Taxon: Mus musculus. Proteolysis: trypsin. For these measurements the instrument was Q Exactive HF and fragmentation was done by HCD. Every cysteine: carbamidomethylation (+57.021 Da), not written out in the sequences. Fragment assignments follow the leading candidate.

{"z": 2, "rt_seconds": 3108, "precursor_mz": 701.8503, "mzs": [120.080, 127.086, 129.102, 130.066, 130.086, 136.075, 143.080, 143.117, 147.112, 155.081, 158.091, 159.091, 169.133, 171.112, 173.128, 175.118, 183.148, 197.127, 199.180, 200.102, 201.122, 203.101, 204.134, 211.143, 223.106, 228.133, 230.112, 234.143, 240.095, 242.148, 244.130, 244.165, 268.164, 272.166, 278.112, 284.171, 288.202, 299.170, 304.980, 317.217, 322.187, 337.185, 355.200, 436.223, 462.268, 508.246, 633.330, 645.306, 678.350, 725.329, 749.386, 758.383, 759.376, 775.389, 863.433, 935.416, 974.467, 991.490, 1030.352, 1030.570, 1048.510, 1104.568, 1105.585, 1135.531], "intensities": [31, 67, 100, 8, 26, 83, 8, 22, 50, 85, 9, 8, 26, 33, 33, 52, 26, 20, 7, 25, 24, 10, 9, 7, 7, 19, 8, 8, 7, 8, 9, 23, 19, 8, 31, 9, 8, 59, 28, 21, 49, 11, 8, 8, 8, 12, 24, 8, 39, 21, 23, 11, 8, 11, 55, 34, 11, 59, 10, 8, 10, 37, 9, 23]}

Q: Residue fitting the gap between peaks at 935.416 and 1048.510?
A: The spacing comes out at 113.094. That corresponds to leucine or isoleucine (L/I), residue mass 113.084.

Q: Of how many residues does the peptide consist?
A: 14 amino acid residues.

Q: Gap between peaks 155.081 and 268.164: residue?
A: The residue matching the gap of 113.083 is leucine or isoleucine (L/I), residue mass 113.084.

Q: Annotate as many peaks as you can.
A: 147.11 (y1 +K), 204.13 (y2 +G), 317.22 (y3 +L), 775.39 (y8), 935.42 (y9 +C), 1048.51 (y10 +L), 1135.53 (y11 +S), 155.08 (b2 +GP), 268.16 (b3 +L), 355.20 (b4 +S), 129.10 (y1-H2O), 130.09 (y1-NH3), 337.19 (b4-H2O), 127.09 (a2)

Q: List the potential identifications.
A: GPLSLCSNAADLGK, probability 0.99
Probable second peptide in the scan: VAQIQNAGLGEFR, 2+, precursor 701.87. Ions: 171.11 (b2), 175.12 (y1), 299.17 (b3), 322.19 (y2), 508.25 (y4), 678.35 (y6), 749.39 (y7), 863.43 (y8), 991.49 (y9), 1104.57 (y10)